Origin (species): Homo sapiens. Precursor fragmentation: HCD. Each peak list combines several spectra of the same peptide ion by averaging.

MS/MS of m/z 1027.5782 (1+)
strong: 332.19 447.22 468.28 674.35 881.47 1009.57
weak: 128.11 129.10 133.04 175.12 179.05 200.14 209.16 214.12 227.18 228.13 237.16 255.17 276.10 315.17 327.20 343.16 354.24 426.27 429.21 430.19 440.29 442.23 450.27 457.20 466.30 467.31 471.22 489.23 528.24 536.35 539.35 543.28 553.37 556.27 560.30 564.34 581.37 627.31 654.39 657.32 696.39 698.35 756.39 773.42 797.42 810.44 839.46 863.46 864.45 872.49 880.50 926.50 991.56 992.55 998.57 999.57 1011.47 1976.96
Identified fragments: a1 at 128.11, y1-H2O at 129.10, y2-H2O at 200.14, internal VN at 214.12, a2 at 227.18, internal NI at 228.13, b2 at 255.17, internal VNI at 327.20, y3 at 332.19, internal NID at 343.16, b3 at 354.24, internal VVNI at 426.27, y4-H2O at 429.21, y4-NH3 at 430.19, a4 at 440.29, internal VNID at 442.23, y4 at 447.22, b4-H2O at 450.27, internal NIDN at 457.20, b4 at 468.28, y5-NH3 at 543.28, a5 at 553.37, y5 at 560.30, b5-NH3 at 564.34, b5 at 581.37, y6-NH3 at 657.32, y6 at 674.35, b6 at 696.39, y7-NH3 at 756.39, y7 at 773.42, b7 at 810.44, b8-H2O at 863.46, b8-NH3 at 864.45, y8 at 872.49, b8 at 881.47, precursor-H2O at 1009.57
Sequence: (+42.01)-LVVNIDNAK
Certainty: high
Modifications: acetylation on the N-terminus | Elemental formula: C45H78N12O15 | Monoisotopic mass: 1026.5710 Da | Explained intensity: 78% | Backbone bonds with an ion: 8 of 8 | Source protein: Keratin, type I cuticular Ha4 (KRT34, O76011)